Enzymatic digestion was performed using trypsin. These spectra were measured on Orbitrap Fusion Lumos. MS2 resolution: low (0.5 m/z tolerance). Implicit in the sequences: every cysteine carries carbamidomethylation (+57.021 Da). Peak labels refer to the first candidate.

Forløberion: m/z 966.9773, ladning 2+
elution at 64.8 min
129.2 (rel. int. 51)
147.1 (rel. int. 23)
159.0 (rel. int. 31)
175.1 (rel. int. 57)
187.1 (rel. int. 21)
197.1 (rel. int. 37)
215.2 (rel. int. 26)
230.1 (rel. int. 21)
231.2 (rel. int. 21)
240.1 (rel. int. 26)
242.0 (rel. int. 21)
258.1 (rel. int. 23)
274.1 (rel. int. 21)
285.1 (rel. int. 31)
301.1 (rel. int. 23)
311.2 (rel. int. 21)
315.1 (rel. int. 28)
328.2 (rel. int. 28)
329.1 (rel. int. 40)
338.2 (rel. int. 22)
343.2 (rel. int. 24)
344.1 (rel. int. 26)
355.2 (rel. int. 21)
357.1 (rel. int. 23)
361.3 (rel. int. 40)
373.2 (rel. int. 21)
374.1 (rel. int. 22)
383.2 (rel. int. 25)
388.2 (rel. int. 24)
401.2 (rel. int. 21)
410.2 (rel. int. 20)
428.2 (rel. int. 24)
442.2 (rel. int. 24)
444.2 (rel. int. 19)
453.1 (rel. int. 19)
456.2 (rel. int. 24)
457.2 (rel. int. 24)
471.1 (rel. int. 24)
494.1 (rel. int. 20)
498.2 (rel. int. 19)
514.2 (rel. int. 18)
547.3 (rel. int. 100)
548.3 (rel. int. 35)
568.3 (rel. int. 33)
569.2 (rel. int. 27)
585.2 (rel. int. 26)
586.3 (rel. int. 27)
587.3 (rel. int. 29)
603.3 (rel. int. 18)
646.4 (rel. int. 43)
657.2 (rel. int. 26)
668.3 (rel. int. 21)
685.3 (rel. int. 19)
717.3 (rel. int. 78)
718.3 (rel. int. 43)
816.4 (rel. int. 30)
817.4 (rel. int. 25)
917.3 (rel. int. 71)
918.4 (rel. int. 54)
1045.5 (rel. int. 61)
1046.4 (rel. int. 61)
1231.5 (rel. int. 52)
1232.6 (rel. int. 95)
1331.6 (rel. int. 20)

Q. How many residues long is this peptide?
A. 19 residues.

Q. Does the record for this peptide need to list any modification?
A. No modifications to list.

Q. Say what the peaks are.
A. b2 129.2, Imm-W 159.0, y1 175.1, y2 274.1, b4-H2O 285.1, y3-H2O 343.2, y3-NH3 344.1, y3 361.3, b5 374.1, b6-NH3 471.1, y5 547.3, y5 isotope 548.3, b7-H2O 585.2, b7-NH3 586.3, b7 603.3, y6 646.4, b8-NH3 685.3, y7 717.3, y7 isotope 718.3, y8 816.4, y9 917.3, y10 1045.5, y11 1231.5

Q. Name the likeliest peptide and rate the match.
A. AGSSANDVWQTVAVGESVR [99%]

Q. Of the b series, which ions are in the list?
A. b2, b5 and b7.